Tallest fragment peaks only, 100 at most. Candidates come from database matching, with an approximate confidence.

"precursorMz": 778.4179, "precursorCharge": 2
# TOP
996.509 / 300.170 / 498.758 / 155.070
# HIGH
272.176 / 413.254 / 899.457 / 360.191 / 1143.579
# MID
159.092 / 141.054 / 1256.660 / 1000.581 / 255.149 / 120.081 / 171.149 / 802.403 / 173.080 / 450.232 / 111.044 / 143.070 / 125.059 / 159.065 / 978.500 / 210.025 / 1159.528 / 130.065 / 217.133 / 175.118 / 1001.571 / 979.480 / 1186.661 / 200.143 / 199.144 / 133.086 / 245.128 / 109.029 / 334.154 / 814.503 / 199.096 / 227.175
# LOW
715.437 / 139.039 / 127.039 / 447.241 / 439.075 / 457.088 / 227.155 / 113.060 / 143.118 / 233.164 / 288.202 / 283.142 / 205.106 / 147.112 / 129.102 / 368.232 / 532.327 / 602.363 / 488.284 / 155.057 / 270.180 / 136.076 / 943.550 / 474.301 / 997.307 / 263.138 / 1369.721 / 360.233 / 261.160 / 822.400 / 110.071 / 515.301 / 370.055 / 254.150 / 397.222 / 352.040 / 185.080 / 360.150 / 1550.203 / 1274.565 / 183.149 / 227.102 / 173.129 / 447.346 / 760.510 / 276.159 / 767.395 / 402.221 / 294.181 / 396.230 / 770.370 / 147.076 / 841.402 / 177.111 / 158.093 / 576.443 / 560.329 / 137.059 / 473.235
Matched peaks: 120.08 imm F; 158.09 y1-17; 159.09 imm W; 175.12 y1; 217.13 int(FP-28); 227.18 int(LL); 233.16 int(LF-28); 245.13 int(FP); 261.16 int(LF); 272.18 a2; 288.20 y2; 300.17 b2; 413.25 b3; 450.23 y8^2; 488.28 y4; 498.76 y9^2; 802.40 y7; 899.46 y8; 978.50 y9-18; 979.48 y9-17; 996.51 y9; 1143.58 y10; 1256.66 y11
First choice: WLLFPPGQEEALR
Match confidence: very high
Molecular formula: C74H110N18O19; Theoretical neutral mass: 1554.8195 Da; Cleavages seen: 8 of 12; Protein: 2-oxoglutarate and iron-dependent oxygenase JMJD4 (JMJD4, Q9H9V9); Organism: Homo sapiens

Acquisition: The sample originates from Homo sapiens. Sample details: material: ejaculated spermatozoa. Digestion was done with trypsin. Fragmentation | HCD.